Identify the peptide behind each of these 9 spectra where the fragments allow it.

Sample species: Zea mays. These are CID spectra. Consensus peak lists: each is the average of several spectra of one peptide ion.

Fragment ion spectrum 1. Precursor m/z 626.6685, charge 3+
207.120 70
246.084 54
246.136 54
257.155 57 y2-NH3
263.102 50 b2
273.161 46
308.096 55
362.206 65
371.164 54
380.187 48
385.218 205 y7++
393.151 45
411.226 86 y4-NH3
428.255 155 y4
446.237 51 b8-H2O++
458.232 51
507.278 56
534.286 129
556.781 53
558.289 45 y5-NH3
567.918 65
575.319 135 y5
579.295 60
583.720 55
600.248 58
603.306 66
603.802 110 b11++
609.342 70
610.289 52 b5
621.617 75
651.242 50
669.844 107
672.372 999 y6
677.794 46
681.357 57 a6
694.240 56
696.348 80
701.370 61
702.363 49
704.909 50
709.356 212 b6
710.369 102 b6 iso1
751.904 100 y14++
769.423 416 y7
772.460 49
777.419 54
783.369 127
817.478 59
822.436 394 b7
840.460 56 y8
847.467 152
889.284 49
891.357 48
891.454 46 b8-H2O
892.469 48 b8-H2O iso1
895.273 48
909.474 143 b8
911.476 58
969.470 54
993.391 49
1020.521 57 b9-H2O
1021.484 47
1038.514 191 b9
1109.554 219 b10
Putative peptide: FDLPHVISEAPPFPGVR [high]
Mods: none
Calculated mass: 1876.9836 Da
Matched intensity: 61%

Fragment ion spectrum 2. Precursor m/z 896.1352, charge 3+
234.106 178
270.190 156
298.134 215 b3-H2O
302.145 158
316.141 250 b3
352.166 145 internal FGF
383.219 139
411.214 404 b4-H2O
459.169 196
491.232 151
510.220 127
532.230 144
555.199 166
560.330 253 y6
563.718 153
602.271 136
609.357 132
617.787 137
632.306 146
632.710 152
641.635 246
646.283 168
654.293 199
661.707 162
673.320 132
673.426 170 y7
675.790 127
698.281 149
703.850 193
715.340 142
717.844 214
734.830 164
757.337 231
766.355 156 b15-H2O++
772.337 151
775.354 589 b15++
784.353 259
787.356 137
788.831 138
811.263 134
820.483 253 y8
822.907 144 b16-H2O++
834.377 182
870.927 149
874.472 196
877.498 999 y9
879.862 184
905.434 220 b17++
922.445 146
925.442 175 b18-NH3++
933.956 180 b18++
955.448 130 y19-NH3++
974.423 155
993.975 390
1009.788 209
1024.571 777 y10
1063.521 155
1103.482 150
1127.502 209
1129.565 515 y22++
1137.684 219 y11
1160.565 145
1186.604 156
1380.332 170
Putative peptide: EVSIPPHLMSGNASELFGFIASALAK [fairly high]
Mods: none
Calculated mass: 2685.3836 Da
Matched intensity: 43%

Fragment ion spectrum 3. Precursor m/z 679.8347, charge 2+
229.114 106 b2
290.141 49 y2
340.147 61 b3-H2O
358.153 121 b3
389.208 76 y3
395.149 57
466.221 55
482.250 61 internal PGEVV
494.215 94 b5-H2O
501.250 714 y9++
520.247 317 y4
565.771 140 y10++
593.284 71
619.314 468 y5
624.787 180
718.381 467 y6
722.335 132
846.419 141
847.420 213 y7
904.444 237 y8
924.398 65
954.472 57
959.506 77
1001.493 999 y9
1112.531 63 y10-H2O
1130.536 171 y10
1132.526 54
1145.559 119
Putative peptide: EVEPGEVVMVDR [high]
Mods: none
Calculated mass: 1357.6548 Da
Matched intensity: 81%

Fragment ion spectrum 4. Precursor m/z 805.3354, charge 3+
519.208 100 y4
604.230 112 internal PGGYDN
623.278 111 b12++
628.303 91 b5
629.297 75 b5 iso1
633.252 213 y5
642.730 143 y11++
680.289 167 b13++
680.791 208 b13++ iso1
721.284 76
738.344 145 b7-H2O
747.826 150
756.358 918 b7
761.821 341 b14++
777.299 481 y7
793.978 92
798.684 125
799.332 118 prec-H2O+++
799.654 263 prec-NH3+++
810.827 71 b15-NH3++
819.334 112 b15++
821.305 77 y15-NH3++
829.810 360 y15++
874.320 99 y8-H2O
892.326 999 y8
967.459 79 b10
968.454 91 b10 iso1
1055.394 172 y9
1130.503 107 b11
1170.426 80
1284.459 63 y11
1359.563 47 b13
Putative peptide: EVHVYGAPGGYDNYDGSNNDDR [fairly high]
Mods: none
Calculated mass: 2412.9843 Da
Matched intensity: 92%

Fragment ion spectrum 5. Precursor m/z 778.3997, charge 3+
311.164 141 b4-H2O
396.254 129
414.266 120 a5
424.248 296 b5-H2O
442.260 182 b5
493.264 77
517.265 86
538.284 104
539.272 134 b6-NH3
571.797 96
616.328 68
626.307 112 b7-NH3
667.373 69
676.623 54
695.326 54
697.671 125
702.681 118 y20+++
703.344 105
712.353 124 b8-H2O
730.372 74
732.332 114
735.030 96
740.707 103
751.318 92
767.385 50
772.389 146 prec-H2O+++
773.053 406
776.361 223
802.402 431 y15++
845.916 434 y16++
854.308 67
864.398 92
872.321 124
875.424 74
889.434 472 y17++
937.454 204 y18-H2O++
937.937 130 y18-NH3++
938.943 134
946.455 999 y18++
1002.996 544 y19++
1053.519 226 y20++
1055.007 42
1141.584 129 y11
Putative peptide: GGLTINSSPEVHPGLGAQQSIDR [fairly high]
Mods: none
Calculated mass: 2332.1771 Da
Matched intensity: 65%

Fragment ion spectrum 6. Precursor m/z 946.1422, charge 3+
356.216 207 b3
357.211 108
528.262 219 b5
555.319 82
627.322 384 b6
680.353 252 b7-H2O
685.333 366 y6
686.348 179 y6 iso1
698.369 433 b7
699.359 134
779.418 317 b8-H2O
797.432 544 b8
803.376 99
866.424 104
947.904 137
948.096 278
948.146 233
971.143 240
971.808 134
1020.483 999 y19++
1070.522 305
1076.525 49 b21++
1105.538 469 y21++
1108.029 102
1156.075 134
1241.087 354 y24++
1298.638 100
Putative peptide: ELLGDVAVPC[Carbamidomethyl]TLVHVSGDFAAPPC[Carbamidomethyl]VGR [low]

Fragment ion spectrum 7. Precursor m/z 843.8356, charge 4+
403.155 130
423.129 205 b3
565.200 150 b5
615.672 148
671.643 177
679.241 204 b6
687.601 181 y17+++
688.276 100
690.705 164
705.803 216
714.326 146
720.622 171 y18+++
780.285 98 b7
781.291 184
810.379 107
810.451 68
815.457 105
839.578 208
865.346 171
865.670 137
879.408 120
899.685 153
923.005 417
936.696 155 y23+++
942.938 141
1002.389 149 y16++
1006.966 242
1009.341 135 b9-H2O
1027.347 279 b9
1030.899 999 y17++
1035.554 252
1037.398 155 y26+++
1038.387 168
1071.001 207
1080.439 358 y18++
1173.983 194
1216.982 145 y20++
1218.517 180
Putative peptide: FDC[Carbamidomethyl]AANTC[Carbamidomethyl]SWVGC[Carbamidomethyl]DVC[Carbamidomethyl]SHWC[Carbamidomethyl]HAAC[Carbamidomethyl]ALEK [fairly high]
Mods: carbamidomethylation on C3, carbamidomethylation on C8, carbamidomethylation on C13, carbamidomethylation on C16, carbamidomethylation on C20 and carbamidomethylation on C24
Calculated mass: 3371.3134 Da
Matched intensity: 45%

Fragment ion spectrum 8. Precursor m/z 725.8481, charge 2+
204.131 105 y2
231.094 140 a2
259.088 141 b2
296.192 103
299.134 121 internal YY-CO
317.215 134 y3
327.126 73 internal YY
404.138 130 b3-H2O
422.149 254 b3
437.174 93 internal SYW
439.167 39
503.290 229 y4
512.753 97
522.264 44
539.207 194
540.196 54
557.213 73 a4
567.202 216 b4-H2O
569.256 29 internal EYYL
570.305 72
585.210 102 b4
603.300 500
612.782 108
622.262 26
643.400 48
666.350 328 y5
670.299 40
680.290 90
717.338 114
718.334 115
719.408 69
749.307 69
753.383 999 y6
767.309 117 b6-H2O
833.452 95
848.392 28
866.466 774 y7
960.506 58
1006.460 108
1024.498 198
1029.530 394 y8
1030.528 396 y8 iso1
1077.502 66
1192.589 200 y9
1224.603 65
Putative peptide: EEYYLSYWIGK [high]
Mods: none
Calculated mass: 1449.6816 Da
Matched intensity: 68%

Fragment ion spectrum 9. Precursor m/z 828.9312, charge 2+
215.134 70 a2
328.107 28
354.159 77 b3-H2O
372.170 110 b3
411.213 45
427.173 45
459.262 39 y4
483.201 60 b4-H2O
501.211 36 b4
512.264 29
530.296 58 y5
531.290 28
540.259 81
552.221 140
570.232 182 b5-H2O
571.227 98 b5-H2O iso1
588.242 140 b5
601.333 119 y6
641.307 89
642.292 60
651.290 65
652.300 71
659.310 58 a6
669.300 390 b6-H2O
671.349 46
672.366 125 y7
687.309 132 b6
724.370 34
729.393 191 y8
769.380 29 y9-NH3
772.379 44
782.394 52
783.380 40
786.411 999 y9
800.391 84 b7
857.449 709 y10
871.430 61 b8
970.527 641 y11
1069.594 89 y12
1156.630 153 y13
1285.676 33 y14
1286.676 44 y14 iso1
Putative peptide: ELEESVLAGGAAANAVR [high]
Mods: none
Calculated mass: 1655.8479 Da
Matched intensity: 84%